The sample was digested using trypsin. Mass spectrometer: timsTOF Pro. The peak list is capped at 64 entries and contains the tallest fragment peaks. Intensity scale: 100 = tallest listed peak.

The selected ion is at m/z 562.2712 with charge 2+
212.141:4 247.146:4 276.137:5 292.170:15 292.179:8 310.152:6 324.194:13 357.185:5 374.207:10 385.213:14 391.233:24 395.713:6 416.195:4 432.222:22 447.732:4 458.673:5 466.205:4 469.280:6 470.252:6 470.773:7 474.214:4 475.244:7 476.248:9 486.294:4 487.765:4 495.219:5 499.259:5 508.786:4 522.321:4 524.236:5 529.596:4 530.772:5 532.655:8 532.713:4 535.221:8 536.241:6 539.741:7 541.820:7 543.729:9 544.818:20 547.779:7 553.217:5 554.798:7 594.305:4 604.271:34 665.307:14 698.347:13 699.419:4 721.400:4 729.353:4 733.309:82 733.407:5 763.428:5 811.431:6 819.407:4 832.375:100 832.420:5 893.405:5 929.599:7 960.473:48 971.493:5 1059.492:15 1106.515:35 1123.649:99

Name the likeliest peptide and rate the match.
YKVEGDAEGR
Conf.: very high

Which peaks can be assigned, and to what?
832.375: y8; 733.309: y7; 960.473: y9; 604.271: y6; 391.233: b3; 432.222: y4; 292.170: b2; 374.207: b3-NH3; 466.205: b9-H2O++

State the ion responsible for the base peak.
mz=832.375; ion=y8; description=the last 8 residues (VEGDAEGR), charge 1+

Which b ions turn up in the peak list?
b2 and b3.

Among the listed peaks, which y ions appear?
y4, y6, y7, y8 and y9.